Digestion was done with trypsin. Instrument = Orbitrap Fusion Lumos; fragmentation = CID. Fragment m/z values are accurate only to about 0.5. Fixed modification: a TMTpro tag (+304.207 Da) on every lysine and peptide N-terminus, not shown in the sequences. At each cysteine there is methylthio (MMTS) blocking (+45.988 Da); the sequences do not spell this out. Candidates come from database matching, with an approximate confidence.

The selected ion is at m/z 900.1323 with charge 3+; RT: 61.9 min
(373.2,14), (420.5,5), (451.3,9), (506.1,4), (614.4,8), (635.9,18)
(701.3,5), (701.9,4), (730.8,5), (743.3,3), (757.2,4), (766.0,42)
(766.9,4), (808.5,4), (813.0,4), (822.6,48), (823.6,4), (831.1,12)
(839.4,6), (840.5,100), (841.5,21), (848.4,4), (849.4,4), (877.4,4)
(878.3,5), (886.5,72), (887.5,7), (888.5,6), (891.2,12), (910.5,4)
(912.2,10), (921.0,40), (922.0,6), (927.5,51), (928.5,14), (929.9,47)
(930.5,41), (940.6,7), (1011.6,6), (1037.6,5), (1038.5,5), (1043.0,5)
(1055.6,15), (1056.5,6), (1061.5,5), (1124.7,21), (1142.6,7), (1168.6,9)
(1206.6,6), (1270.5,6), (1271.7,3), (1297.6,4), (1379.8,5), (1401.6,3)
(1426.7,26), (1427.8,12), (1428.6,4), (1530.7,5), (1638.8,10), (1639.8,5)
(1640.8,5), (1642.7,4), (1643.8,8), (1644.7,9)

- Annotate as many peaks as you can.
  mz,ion
451.3,y1
614.4,y2
743.3,y3
840.5,y4
927.5,y5
1055.6,y6
1168.6,y7
1297.6,y8
940.6,b5
1011.6,b6
1142.6,b7
635.9,b8^2
1401.6,b9
701.3,b9^2
1530.7,b10
766.0,b10^2
1643.8,b11
822.6,b11^2
886.5,b12^2
929.9,b13^2
1043.0,b15^2
1124.7,b16^2
910.5,y5-NH3
1037.6,y6-H2O
1038.5,y6-NH3
877.4,b12-H2O^2
921.0,b13-H2O^2
841.5,y4 13C
928.5,y5 13C
1056.5,y6 13C
1644.7,b11 13C

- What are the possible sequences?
  HQELQAMQMELQSPEYK 0.99

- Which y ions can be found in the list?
  y1, y2, y3, y4, y5, y6, y7 and y8.

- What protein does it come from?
  ALK tyrosine kinase receptor (ALK, Q9UM73), residues 1063 to 1079.

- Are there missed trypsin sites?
  Zero missed sites.

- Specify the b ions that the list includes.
  b5, b6, b7, b8, b9, b10, b11, b12, b13, b15 and b16.